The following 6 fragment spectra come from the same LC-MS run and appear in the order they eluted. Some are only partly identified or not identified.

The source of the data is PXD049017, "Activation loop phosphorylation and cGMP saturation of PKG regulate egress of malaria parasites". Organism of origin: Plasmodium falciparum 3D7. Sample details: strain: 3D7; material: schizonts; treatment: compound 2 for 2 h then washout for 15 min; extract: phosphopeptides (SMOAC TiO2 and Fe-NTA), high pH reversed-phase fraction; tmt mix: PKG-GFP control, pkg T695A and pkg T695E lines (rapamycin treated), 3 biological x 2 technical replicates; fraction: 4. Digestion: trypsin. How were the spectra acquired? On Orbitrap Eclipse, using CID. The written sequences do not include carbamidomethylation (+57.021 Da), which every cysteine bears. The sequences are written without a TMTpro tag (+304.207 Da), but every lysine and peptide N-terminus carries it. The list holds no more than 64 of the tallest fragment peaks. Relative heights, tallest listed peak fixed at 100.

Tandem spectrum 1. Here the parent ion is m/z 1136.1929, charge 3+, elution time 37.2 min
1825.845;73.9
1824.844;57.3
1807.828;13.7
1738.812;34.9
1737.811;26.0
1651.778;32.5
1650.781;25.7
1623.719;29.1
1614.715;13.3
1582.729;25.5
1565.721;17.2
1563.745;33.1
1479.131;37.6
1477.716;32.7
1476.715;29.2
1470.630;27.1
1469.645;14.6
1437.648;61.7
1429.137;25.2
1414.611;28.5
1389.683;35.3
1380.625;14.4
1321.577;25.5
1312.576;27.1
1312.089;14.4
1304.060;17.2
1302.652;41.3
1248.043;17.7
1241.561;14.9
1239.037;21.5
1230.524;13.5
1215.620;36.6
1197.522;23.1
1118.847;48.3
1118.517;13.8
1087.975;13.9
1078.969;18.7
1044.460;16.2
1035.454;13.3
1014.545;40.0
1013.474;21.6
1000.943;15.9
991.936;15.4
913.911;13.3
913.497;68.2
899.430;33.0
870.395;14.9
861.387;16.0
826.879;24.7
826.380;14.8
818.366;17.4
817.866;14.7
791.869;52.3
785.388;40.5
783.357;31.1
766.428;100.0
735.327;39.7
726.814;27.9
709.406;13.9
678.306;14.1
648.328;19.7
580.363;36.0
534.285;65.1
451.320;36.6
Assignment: NDNHNNNNNNISSSSSSSSNTFGEEK
Confidence: very high
Mods: only the fixed ones
Assigned peaks: 451.320 (y1), 580.363 (y2), 709.406 (y3), 766.428 (y4), 913.497 (y5), 1014.545 (y6), 1215.620 (y8), 1302.652 (y9), 1389.683 (y10), 1476.715 (y11), 1563.745 (y12), 1650.781 (y13), 1737.811 (y14), 1824.844 (y15), 534.285 (b2), 648.328 (b3), 785.388 (b4), 899.430 (b5), 1013.474 (b6), 1241.561 (b8), 678.306 (b9^2), 1469.645 (b10), 735.327 (b10^2), 1582.729 (b11), 791.869 (b11^2), 1807.828 (y15-17), 726.814 (b10-17^2), 783.357 (b11-17^2), 826.380 (b12-18^2), 826.879 (b12-17^2), 870.395 (b13-17^2), 913.911 (b14-17^2), 1000.943 (b16-17^2), 1044.460 (b17-17^2), 1087.975 (b18-17^2), 1239.037 (b21-17^2), 1477.716 (y11 isotope), 1651.778 (y13 isotope), 1738.812 (y14 isotope), 1825.845 (y15 isotope)

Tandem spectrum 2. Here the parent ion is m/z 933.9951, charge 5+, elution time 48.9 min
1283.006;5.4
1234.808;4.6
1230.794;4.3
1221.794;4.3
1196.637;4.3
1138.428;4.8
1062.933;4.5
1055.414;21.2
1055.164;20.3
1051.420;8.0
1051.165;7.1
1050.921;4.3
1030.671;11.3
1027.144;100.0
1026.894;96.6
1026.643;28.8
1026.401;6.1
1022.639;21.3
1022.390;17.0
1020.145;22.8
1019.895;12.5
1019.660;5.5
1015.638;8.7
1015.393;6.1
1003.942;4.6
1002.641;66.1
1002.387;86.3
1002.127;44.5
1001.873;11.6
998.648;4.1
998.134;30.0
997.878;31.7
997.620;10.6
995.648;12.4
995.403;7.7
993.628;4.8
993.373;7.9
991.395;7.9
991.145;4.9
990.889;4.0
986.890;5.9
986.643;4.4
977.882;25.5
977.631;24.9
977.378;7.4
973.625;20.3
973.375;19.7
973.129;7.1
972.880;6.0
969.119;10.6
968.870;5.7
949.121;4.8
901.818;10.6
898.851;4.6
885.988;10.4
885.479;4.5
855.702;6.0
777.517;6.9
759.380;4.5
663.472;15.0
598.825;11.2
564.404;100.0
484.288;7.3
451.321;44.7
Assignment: DKDNDHS[+79.9663]DEDEDDDDDDDDNHNHYNSNNVIK
Confidence: low
Could also be: DKDNDHSDEDEDDDDDDDDNHNHYNS[+79.9663]NNVIK - very low; DKDNDHSDEDEDDDDDDDDNHNHY[+79.9663]NSNNVIK - very low
The fragments leave the site open.
Assigned peaks (top candidate): 451.321 (y1), 564.404 (y2), 663.472 (y3), 777.517 (y4), 484.288 (b3^2), 1196.637 (b5), 598.825 (b5^2), 759.380 (b8-98^2)

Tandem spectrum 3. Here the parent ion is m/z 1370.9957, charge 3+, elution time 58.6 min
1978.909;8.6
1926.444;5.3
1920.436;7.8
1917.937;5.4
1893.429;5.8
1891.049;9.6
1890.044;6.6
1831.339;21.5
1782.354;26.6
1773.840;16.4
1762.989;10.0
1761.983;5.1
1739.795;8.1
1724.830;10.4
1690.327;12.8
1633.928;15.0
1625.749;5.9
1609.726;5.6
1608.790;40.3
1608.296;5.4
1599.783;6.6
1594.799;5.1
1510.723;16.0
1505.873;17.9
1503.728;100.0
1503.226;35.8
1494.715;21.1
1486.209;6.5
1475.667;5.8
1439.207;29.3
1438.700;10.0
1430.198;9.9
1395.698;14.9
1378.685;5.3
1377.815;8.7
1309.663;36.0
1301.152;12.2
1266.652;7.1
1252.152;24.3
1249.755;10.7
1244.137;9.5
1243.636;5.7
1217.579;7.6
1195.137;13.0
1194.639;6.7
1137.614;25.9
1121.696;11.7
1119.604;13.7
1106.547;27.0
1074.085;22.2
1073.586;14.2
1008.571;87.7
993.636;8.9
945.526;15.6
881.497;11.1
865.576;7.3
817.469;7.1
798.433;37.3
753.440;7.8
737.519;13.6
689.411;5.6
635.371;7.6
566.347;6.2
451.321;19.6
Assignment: KQQQQQQQQQQQQNDDEEEPIYS[+79.9663]DK
Confidence: very high
Mods: phosphorylation on S23
Assigned peaks: 451.321 (y1), 566.347 (y2), 1106.547 (y6), 737.519 (b1), 865.576 (b2), 993.636 (b3), 1121.696 (b4), 1249.755 (b5), 1377.815 (b6), 689.411 (b6^2), 1505.873 (b7), 753.440 (b7^2), 1633.928 (b8), 817.469 (b8^2), 1761.983 (b9), 881.497 (b9^2), 1890.044 (b10), 945.526 (b10^2), 1073.586 (b12^2), 1137.614 (b13^2), 1194.639 (b14^2), 1252.152 (b15^2), 1309.663 (b16^2), 1438.700 (b18^2), 1503.226 (b19^2), 1608.296 (b21^2), 635.371 (y3-98), 798.433 (y4-98), 1008.571 (y6-98), 1217.579 (y7-18), 1266.652 (y8-98), 1395.698 (y9-98), 1475.667 (y9-18), 1510.723 (y10-98), 1625.749 (y11-98), 1739.795 (y12-98), 1243.636 (b15-17^2), 1301.152 (b16-17^2), 1430.198 (b18-17^2), 1494.715 (b19-17^2), 1599.783 (b21-17^2), 1074.085 (b12^2 isotope), 1195.137 (b14^2 isotope), 1244.137 (b15-17^2 isotope), 1439.207 (b18^2 isotope), 1503.728 (b19^2 isotope), 1762.989 (b9 isotope), 1891.049 (b10 isotope)

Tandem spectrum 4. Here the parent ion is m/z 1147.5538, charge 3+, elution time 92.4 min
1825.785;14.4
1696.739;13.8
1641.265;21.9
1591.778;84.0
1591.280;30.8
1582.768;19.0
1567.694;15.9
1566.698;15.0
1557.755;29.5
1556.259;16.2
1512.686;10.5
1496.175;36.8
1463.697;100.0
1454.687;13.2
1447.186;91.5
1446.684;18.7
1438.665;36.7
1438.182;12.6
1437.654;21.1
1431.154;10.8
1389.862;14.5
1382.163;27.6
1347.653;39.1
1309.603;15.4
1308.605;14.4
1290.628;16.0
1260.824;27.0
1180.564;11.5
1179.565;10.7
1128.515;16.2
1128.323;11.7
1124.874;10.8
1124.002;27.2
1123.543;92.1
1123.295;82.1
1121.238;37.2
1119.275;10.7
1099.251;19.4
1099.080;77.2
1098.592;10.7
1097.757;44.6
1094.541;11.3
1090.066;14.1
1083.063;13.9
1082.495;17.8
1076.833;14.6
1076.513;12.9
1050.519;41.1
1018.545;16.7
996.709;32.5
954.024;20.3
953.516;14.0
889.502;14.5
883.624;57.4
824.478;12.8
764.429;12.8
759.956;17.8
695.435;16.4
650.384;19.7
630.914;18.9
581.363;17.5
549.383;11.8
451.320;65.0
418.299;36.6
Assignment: IYS[+79.9663]NGNDEEEEEEEEYTLKK
Confidence: very high
Mods: phosphorylation on S3
Assigned peaks: 451.320 (y1), 883.624 (y2), 996.709 (y3), 1097.757 (y4), 549.383 (y4^2), 1260.824 (y5), 630.914 (y5^2), 1389.862 (y6), 695.435 (y6^2), 759.956 (y7^2), 824.478 (y8^2), 953.516 (y10^2), 418.299 (b1), 581.363 (b2), 650.384 (b3-98), 764.429 (b4-98), 1050.519 (b7-98), 1179.565 (b8-98), 1308.605 (b9-98), 1437.654 (b10-98), 1566.698 (b11-98), 1446.684 (b19-98^2), 954.024 (y10^2 isotope), 1180.564 (b8-98 isotope), 1309.603 (b9-98 isotope), 1438.665 (b10-98 isotope), 1567.694 (b11-98 isotope)

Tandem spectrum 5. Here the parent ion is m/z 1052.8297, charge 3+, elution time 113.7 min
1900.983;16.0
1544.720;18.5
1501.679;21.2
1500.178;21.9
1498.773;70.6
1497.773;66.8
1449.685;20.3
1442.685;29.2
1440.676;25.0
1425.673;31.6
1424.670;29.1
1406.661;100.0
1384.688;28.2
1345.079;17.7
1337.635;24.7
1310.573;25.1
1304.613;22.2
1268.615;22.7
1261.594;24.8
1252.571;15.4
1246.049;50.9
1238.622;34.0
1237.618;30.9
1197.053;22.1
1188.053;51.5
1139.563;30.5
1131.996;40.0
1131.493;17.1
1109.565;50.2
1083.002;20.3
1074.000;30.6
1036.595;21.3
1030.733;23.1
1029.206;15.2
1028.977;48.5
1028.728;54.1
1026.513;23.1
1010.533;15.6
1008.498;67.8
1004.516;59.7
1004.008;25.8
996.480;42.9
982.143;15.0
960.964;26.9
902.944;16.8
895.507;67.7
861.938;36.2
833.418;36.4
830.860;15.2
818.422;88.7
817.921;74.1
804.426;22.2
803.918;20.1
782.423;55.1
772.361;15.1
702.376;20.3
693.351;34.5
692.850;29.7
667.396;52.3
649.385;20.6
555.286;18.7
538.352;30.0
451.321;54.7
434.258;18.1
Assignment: EGPNMYIQFLHSS[+79.9663]EEDIDESK
Confidence: high
Could also be: EGPNMYIQFLHS[+79.9663]SEEDIDESK - very low
The fragments leave the site open.
Mods: phosphorylation on S13
Assigned peaks (top candidate): 451.321 (y1), 538.352 (y2), 667.396 (y3), 782.423 (y4), 895.507 (y5), 1010.533 (y6), 1268.615 (y8), 434.258 (b1), 702.376 (b4), 833.418 (b5), 996.480 (b6), 1109.565 (b7), 1237.618 (b8), 1384.688 (b9), 1497.773 (b10), 817.921 (b11^2), 1131.493 (b16^2), 649.385 (y3-18), 1337.635 (y9-98), 1424.670 (y10-98), 1345.079 (b20-17^2), 818.422 (b11^2 isotope), 1131.996 (b16^2 isotope), 1238.622 (b8 isotope), 1425.673 (y10-98 isotope), 1498.773 (b10 isotope)

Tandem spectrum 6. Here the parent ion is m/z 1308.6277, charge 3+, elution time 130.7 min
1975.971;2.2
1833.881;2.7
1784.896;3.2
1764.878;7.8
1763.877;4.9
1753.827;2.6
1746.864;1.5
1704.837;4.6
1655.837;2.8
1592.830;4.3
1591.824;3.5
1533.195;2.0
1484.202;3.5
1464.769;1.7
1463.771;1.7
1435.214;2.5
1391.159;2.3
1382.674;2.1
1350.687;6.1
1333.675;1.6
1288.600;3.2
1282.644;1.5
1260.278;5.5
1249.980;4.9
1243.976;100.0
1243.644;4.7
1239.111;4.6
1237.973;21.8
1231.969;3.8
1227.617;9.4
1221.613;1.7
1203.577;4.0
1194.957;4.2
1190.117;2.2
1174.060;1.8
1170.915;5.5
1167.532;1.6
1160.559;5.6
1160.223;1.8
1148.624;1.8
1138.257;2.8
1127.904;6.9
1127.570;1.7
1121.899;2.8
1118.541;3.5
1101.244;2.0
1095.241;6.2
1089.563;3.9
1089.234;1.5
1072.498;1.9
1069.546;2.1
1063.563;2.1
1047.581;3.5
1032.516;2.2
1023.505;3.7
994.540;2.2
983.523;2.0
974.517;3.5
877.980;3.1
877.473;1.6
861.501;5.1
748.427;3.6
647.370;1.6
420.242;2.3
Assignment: DNLTLWTSDLQGDQT[+79.9663]EEKS[+79.9663]KDEGLE
Confidence: very high
Mods: phosphorylation on T15 and phosphorylation on S19
Assigned peaks: 994.540 (y6), 420.242 (b1), 647.370 (b3), 861.501 (b5), 1047.581 (b6), 1148.624 (b7), 1350.687 (b9), 1463.771 (b10), 1591.824 (b11), 1763.877 (b13), 1063.563 (y7-98), 877.473 (y10-98^2), 1072.498 (y12-17^2), 1746.864 (b13-17), 877.980 (y10-98^2 isotope), 1464.769 (b10 isotope), 1592.830 (b11 isotope), 1764.878 (b13 isotope)